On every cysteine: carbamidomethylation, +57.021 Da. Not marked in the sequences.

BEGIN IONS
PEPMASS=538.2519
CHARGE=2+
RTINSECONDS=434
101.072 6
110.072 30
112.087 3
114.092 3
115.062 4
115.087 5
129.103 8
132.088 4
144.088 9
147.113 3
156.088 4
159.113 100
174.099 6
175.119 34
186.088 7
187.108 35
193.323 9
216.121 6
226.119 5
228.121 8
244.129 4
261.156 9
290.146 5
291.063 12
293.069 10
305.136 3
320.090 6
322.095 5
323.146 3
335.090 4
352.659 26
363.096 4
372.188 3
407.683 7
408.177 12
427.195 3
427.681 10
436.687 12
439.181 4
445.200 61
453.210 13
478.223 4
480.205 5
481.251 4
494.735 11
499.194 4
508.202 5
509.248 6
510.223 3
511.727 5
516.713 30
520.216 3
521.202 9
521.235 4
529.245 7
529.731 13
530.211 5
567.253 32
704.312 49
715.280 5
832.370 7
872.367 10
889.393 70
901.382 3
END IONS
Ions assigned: Q immonium at 101.07 | H immonium at 110.07 | R-NH3 immonium at 112.09 | a(2) at 159.11 | y(1) at 175.12 | internal GQ at 186.09 | b(2) at 187.11 | b(3)-H2O at 226.12 | b(3) at 244.13 | y(2) at 290.15 | internal GQH at 323.15 | y(5)++ at 352.66 | b(4) at 372.19 | y(6)-H2O++ at 407.68 | y(6)-NH3++ at 408.18 | y(7)-NH3++ at 436.69 | y(7)++ at 445.20 | y(3) at 453.21 | a(5) at 481.25 | y(8)++ at 494.74 | b(5) at 509.25 | parent-H2O++ at 529.25 | y(4) at 567.25 | y(5) at 704.31 | y(6) at 832.37 | y(7)-NH3 at 872.37 | y(7) at 889.39 | b(8) at 901.38
Sequence: SVGQHNYDR (confidence 0.99)
Modified residues: none; Elemental formula: C44H66N16O16; Precursor error: +4.6 ppm; Share of listed intensity explained: 71%; Protein: Voltage-dependent calcium channel subunit alpha-2/delta-1 (CACNA2D1, P54289); Organism: Homo sapiens; Measured neutral mass: 1074.489 Da

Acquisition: Species sampled: Homo sapiens. Recorded for this sample: material: blood plasma. Spectra were acquired by HCD fragmentation.